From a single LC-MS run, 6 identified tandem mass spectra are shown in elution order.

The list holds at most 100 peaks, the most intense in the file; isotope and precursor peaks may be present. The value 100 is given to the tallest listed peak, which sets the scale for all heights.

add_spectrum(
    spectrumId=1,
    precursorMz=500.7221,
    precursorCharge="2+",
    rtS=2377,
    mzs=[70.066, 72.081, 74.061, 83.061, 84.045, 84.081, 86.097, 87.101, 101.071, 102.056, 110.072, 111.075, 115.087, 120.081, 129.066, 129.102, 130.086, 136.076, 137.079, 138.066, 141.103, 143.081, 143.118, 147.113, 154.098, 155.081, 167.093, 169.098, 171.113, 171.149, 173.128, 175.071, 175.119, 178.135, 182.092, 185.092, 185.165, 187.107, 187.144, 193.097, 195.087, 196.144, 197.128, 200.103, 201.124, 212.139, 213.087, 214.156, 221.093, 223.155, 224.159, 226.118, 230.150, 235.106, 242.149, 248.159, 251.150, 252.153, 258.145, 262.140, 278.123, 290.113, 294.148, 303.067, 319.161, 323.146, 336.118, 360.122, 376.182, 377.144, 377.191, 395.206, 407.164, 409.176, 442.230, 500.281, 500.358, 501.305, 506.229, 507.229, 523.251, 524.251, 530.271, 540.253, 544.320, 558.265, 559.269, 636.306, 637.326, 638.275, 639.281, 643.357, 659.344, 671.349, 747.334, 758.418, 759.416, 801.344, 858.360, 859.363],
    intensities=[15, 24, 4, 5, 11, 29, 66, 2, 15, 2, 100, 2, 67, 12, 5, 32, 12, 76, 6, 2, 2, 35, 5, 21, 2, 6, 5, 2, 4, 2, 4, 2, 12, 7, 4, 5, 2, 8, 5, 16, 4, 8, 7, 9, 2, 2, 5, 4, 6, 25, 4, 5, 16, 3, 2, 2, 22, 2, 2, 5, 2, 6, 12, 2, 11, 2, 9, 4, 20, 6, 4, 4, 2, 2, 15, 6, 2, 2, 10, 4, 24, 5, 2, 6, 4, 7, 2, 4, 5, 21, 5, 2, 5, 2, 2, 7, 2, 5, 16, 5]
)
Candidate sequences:
1) AAGYDFGGDK: 0.99
Residues whose order the peaks leave open: none
Ions assigned:
m/z 136.076: Imm-Y
m/z 115.087: a2
m/z 143.081: b2
m/z 129.102: y1-H2O
m/z 84.081: Imm-K-NH3
m/z 523.251: y5
m/z 638.275: y6
m/z 147.113: y1
m/z 376.182: y4
m/z 858.360: y8
m/z 120.081: Imm-F
m/z 130.086: y1-NH3
m/z 319.161: y3
m/z 506.229: y5-NH3
m/z 336.118: internal-GYD
m/z 200.103: b3
m/z 137.079: Imm-Y isotope
m/z 377.144: internal-DFGG
m/z 859.363: y8 isotope
m/z 524.251: y5 isotope
m/z 639.281: y6 isotope
m/z 262.140: y2
m/z 801.344: y7
m/z 507.229: y5-NH3 isotope
m/z 182.092: b3-H2O
m/z 377.191: y4 isotope

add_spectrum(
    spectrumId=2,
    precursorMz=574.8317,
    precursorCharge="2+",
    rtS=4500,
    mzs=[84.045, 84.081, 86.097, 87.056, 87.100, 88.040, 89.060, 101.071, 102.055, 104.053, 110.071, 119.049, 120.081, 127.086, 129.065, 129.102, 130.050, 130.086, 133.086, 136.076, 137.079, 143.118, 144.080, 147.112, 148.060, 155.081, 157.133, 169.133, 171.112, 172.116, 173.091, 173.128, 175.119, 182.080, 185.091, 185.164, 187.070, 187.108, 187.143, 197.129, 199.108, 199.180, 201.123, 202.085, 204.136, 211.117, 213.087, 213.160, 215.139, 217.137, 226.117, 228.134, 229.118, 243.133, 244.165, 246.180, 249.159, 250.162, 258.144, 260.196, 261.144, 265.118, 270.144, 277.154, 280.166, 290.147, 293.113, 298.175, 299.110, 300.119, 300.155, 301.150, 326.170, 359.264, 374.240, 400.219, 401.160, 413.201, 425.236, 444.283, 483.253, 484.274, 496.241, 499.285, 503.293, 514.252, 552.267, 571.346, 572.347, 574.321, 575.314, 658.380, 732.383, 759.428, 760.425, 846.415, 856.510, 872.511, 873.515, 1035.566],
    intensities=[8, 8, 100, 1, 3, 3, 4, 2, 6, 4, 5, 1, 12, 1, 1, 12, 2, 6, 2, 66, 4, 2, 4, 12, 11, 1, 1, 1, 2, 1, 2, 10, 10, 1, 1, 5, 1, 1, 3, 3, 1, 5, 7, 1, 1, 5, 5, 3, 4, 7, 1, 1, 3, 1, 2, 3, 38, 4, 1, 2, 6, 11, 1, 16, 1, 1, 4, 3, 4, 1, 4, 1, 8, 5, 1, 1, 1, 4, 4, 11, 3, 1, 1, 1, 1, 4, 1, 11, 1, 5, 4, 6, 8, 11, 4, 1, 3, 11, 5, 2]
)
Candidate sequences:
1) IYITSPDLVK: 0.99
Residues whose order the peaks leave open: P6-D7
Ions assigned:
m/z 86.097: Imm-L/I
m/z 136.076: Imm-Y
m/z 249.159: a2
m/z 277.154: b2
m/z 129.102: y1-H2O
m/z 147.112: y1
m/z 571.346: y5
m/z 872.511: y8
m/z 759.428: y7
m/z 326.170: internal-PDL
m/z 84.081: Imm-K-NH3
m/z 201.123: internal-DL-CO
m/z 658.380: y6
m/z 130.086: y1-NH3
m/z 873.515: y8 isotope
m/z 213.087: internal-PD
m/z 359.264: y3
m/z 185.164: internal-LV-CO
m/z 215.139: internal-IT
m/z 413.201: internal-SPDL
m/z 250.162: a2 isotope
m/z 760.425: y7 isotope
m/z 137.079: Imm-Y isotope
m/z 425.236: internal-PDLV
m/z 87.100: Imm-L/I isotope
m/z 246.180: y2
m/z 187.143: internal-IT-CO
m/z 213.160: internal-LV
m/z 229.118: internal-DL
m/z 197.129: internal-IT-H2O
m/z 88.040: Imm-D
m/z 1035.566: y9
m/z 300.119: internal-SPD
m/z 185.091: internal-SP
m/z 572.347: y5 isotope
m/z 401.160: internal-TSPD

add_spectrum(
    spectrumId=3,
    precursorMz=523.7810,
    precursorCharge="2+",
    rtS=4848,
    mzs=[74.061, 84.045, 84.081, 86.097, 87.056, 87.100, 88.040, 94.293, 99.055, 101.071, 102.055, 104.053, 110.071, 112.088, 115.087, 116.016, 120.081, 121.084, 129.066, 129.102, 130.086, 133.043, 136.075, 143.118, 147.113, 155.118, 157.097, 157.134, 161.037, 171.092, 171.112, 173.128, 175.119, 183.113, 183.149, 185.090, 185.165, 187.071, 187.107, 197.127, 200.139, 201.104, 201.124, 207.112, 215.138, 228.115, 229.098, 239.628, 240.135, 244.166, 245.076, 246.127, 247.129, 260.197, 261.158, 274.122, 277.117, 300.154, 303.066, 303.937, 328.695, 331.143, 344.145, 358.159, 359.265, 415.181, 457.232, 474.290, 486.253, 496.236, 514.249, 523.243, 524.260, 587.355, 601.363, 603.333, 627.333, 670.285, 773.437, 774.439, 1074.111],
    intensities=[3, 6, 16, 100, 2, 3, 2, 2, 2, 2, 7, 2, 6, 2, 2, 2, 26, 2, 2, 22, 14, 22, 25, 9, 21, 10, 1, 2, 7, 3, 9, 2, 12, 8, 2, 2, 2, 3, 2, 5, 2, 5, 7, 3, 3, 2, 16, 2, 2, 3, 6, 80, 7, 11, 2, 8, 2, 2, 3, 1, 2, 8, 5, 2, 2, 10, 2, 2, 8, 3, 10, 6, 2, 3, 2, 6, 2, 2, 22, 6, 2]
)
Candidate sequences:
1) C[+57.0215]LGIEDVIK: 0.99
Residues whose order the peaks leave open: C1-L2
Ions assigned:
m/z 86.097: Imm-L/I
m/z 246.127: a2
m/z 133.043: a1
m/z 773.437: y7
m/z 129.102: y1-H2O
m/z 147.113: y1
m/z 84.081: Imm-K-NH3
m/z 130.086: y1-NH3
m/z 260.197: y2
m/z 415.181: internal-GIED
m/z 171.112: internal-LG
m/z 143.118: internal-LG-CO
m/z 331.143: b3
m/z 274.122: b2
m/z 102.055: Imm-E
m/z 247.129: a2 isotope
m/z 245.076: internal-ED
m/z 774.439: y7 isotope
m/z 603.333: y5
m/z 84.045: Imm-E-H2O
m/z 344.145: internal-EDV
m/z 87.100: Imm-L/I isotope
m/z 300.154: internal-GIE
m/z 359.265: y3
m/z 88.040: Imm-D
m/z 670.285: b6-H2O
m/z 474.290: y4
m/z 358.159: internal-IED
m/z 457.232: internal-IEDV

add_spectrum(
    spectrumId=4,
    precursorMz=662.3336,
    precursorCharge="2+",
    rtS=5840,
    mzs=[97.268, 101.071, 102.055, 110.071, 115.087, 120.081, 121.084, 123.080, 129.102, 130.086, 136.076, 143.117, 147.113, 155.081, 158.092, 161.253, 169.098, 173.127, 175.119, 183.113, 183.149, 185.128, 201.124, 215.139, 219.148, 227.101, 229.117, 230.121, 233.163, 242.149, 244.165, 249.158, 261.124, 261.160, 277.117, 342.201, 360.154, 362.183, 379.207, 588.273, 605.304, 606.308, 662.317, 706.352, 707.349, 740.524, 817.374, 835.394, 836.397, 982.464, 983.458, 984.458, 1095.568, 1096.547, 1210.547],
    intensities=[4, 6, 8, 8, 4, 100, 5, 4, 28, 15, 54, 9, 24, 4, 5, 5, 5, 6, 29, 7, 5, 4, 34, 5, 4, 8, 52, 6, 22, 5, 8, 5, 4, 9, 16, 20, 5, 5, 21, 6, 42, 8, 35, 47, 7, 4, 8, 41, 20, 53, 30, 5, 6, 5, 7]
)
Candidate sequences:
1) IDIFETPEFGR: 0.99
Residues whose order the peaks leave open: I1-D2, P7-E8, F9-G10
Ions assigned:
m/z 120.081: Imm-F
m/z 982.464: y8
m/z 229.117: b2
m/z 706.352: y6
m/z 605.304: y5
m/z 835.394: y7
m/z 201.124: a2
m/z 983.458: y8 isotope
m/z 175.119: y1
m/z 233.163: internal-IF-CO
m/z 379.207: y3
m/z 836.397: y7 isotope
m/z 342.201: b3
m/z 277.117: internal-FE
m/z 261.160: internal-IF
m/z 606.308: y5 isotope
m/z 817.374: y7-H2O
m/z 102.055: Imm-E
m/z 227.101: internal-PE
m/z 707.349: y6 isotope
m/z 588.273: y5-NH3
m/z 230.121: b2 isotope
m/z 121.084: Imm-F isotope
m/z 984.458: y8 2nd isotope
m/z 158.092: y1-NH3
m/z 362.183: y3-NH3

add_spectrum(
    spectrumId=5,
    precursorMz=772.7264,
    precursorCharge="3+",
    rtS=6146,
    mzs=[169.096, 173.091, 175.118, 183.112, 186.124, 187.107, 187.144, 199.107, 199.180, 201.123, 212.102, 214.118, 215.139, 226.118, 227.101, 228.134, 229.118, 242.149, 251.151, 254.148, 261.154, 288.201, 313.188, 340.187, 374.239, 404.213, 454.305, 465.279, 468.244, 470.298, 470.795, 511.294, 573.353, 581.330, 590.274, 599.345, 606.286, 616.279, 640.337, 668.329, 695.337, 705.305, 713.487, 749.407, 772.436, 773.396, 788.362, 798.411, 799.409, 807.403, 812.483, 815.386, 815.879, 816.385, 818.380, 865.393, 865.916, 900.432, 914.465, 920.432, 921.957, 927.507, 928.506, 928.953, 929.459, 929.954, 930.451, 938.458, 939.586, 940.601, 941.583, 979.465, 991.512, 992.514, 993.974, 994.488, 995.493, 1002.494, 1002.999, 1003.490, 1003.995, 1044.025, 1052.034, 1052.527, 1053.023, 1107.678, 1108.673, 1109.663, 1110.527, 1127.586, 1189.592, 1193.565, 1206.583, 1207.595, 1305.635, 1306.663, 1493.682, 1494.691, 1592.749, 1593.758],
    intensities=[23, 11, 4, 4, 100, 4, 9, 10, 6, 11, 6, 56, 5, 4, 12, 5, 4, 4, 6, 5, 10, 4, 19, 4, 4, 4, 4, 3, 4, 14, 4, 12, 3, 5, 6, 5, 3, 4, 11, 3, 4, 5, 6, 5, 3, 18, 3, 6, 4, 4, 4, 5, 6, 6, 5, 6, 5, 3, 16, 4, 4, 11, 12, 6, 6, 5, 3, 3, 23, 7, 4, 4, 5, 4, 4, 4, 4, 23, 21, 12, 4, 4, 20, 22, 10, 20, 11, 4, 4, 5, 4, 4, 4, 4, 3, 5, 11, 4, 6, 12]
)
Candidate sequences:
1) NVVFGIRPEDIYDSAEHLNK: 0.99
Residues whose order the peaks leave open: N1-V2, I6-D10, I11-D13, S14-A15, N19-K20
Ions assigned:
m/z 186.124: a2
m/z 214.118: b2
m/z 1002.494: y17++
m/z 1052.527: y18++ isotope
m/z 1002.999: y17++ isotope
m/z 1052.034: y18++
m/z 313.188: b3
m/z 511.294: y4
m/z 1003.490: y17++ 2nd isotope
m/z 640.337: y5
m/z 1053.023: y18++ 2nd isotope
m/z 261.154: y2
m/z 798.411: y7
m/z 929.459: y16++ isotope
m/z 928.953: y16++
m/z 929.954: y16++ 2nd isotope
m/z 1127.586: b10
m/z 1110.527: b10-NH3
m/z 994.488: y17-NH3++ isotope
m/z 799.409: y7 isotope
m/z 993.974: y17-NH3++
m/z 1189.592: y10
m/z 1003.995: y17++ 3rd isotope
m/z 374.239: y3
m/z 920.432: y16-NH3++
m/z 900.432: y15++
m/z 930.451: y16++ 3rd isotope

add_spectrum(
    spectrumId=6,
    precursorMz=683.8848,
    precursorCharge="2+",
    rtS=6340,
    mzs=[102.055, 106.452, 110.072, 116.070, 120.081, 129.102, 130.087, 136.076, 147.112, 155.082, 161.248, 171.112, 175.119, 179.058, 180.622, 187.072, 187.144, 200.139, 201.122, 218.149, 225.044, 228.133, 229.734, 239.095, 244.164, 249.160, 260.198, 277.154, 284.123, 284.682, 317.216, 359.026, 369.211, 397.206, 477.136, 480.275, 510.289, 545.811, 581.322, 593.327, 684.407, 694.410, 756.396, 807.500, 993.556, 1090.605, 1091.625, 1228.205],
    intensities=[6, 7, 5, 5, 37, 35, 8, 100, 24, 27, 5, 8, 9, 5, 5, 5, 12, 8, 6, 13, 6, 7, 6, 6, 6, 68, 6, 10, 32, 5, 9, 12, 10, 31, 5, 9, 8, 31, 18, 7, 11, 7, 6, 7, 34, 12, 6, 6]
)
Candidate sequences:
1) YLPGELLTYVAK: 0.99
Residues whose order the peaks leave open: Y1-L2, G4-E5
Ions assigned:
m/z 136.076: Imm-Y
m/z 249.160: a2
m/z 129.102: y1-H2O
m/z 993.556: y9
m/z 284.123: internal-PGE
m/z 397.206: internal-LPGE
m/z 545.811: y10++
m/z 155.082: internal-PG
m/z 147.112: y1
m/z 581.322: y5
m/z 218.149: y2
m/z 1090.605: y10
m/z 277.154: b2
m/z 480.275: y4
m/z 317.216: y3
m/z 130.087: y1-NH3
m/z 200.139: y2-H2O
m/z 510.289: internal-PGELL
m/z 171.112: internal-VA
m/z 694.410: y6
m/z 807.500: y7
m/z 102.055: Imm-E
m/z 201.122: y2-NH3
m/z 1091.625: y10 isotope
m/z 187.072: internal-GE

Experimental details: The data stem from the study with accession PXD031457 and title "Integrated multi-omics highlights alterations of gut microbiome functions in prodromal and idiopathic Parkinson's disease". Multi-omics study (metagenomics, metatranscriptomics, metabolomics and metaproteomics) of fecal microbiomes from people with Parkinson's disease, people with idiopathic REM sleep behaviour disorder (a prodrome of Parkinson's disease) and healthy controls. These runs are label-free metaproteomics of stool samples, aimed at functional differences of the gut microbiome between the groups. Recorded for this sample: organism: human gut metagenome; material: feces. Protease: trypsin. Note that the instrument was Q Exactive HF.